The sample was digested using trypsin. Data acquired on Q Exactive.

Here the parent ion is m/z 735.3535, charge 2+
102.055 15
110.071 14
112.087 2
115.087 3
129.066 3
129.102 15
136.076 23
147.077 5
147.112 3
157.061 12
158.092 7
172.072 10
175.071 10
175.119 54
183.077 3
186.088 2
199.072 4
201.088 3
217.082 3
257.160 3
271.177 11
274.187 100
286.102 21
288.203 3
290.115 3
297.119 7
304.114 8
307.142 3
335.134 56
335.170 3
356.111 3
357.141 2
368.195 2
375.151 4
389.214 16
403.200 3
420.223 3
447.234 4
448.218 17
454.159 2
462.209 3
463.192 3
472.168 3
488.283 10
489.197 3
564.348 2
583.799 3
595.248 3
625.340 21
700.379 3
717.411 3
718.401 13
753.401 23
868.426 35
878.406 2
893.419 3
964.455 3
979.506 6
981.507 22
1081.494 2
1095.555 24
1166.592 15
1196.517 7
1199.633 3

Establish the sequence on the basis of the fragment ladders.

Given a precursor m/z of 735.3535 and a charge of 2+, the neutral mass equals 1468.692 Da.

y series read C-terminus first; origin at water plus a proton (19.018):
y1 175.119: +156.101 = R
y2 274.187: +99.068 = V
y3 389.214: +115.027 = D
y4 488.283: +99.069 = V
y5 625.340: +137.057 = H
y6 753.401: +128.061 = Q
y7 868.426: +115.025 = D
y8 981.507: +113.081 = L/I
y9 1095.555: +114.048 = N
y10 1166.592: +71.037 = A
Intact peptide (MH+) less the final y ion: 303.11 = unidentified residues

b series, read from the N-terminus, starting from a proton (1.007):
b2 175.071: +174.064 = possibly S + S
b3 304.114: +129.043 = E
b4 375.151: +71.037 = A
b5 489.197: +114.046 = N
b 1081.494: +592.297 = unidentified residues
b 1196.517: +115.023 = D
Whole peptide (MH+, less water) minus the last b ion: 255.17 = a gap that may be R + V (this step gives no order)

That gives [174.064 Da]EANLDQHVDVR; these steps do not settle the rest. L = Leu or Ile.

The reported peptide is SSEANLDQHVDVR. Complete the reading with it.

- SS: calculated 174.064, observed 174.064
Total: 1468.691 Da calculated, 1468.692 Da from the precursor.

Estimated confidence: confident
Matched peaks: y1 at 175.119; y2 at 274.187; y3 at 389.214; y4 at 488.283; y5 at 625.340; y6 at 753.401; y7 at 868.426; y8 at 981.507; y9 at 1095.555; y10 at 1166.592; y10^2+ at 583.799; b2 at 175.071; b3 at 304.114; b4 at 375.151; b5 at 489.197; b10 at 1081.494; b11 at 1196.517; y1-NH3 at 158.092; y2-NH3 at 257.160; y6-H2O^2+ at 368.195; b2-H2O at 157.061; b3-H2O at 286.102; b4-H2O at 357.141; b5-NH3 at 472.168; a2 at 147.077; int EA-H2O at 183.077; int AN at 186.088; int SE-H2O at 199.072; int EA at 201.088; int SE at 217.082; imm E at 102.055; imm H at 110.071; imm R-NH3 at 112.087